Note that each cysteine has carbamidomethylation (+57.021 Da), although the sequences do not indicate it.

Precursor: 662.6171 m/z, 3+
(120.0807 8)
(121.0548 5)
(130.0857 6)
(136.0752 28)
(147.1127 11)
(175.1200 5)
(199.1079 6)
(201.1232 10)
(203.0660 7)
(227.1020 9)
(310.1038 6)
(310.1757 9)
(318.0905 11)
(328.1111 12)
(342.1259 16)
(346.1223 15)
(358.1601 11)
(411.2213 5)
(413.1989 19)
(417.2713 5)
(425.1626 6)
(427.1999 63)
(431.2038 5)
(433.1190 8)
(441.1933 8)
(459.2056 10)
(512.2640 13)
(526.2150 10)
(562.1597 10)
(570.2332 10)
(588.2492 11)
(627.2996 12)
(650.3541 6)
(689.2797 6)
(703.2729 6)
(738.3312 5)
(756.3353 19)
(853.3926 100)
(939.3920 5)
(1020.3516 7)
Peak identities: y(1) +K at 147.1127 | y(2) +Y at 310.1757 | y(3) +T at 411.2213 | y(4) +T at 512.2640 | y(5) +D at 627.2996 | y(6) +E at 756.3353 | y(7) +P at 853.3926 | y(7) 2+ at 427.1999 | b(3) +ETD at 346.1223 | b(4) +I at 459.2056 | b(5) +E at 588.2492 | b(6) +D at 703.2729 | b(9) +SDD at 1020.3516 | y(1)-NH3 at 130.0857 | y(6)-H2O at 738.3312 | b(3)-H2O at 328.1111 | b(4)-H2O at 441.1933 | b(5)-H2O at 570.2332 | internal-PE-CO at 199.1079 | internal-DS at 203.0660 | internal-PE at 227.1020 | internal-DSD at 318.0905 | internal-PED at 342.1259 | internal-DIE at 358.1601 | internal-DSDD at 433.1190 | Imm-Y at 136.0752
ID: ETDIEDSDDIPEDTTYK - 0.99
Mods: none
Error: +1.1 ppm
Share of listed intensity explained: 80%
Cleavages seen: 12 of 16
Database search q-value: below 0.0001
Source protein: Coagulation factor V (F5, P12259)
Protein positions: 1600-1616
Order not fixed by the main ion series: E1-D3, S7-D9

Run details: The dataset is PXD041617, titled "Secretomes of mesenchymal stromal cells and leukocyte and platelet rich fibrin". Sample species: Homo sapiens. Sample details: material: L-PRF conditioned medium; extract: conditioned medium, 3 kDa ultrafiltration. Protease: trypsin. Instrument: LTQ Orbitrap Elite; fragmentation: HCD.